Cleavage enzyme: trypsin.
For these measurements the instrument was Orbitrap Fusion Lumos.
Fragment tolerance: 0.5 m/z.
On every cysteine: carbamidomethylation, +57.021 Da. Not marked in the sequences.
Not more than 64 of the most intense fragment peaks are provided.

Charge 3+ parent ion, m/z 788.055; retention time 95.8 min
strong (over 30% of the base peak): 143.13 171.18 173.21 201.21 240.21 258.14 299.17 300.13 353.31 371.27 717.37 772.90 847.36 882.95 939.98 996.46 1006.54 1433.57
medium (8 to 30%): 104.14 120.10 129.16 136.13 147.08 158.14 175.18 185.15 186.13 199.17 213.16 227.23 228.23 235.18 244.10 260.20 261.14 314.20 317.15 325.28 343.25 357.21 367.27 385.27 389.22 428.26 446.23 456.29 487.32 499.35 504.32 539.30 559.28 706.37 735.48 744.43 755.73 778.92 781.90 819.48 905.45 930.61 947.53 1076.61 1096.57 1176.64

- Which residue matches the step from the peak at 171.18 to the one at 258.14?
  The residue matching the gap of 86.96 is serine (S), residue mass 87.03.

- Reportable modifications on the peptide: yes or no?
  Modifications to report: none.

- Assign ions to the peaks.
  147.08	y(1) +K
260.20	y(2) +L
389.22	y(3) +E
504.32	y(4) +D
706.37	y(6) +SD
819.48	y(7) +L
947.53	y(8) +K
1076.61	y(9) +E
1433.57	y(12) +PEM
717.37	y(12)++
781.90	y(13)++ +E
847.36	y(14)++ +M
882.95	y(15)++ +A
939.98	y(16)++ +N
996.46	y(17)++ +I
1096.57	y(19)++ +SL
171.18	b(2) +AV
258.14	b(3) +S
371.27	b(4) +L
129.16	y(1)-H2O
487.32	y(4)-NH3
240.21	b(3)-H2O
143.13	a(2)
343.25	a(4)
104.14	imm. M

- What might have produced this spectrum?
  AVSLINAMEPEMEKLSDDELK
Reliability: 0.98
Could also be: nothing close

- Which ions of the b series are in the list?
  b2, b3 and b4.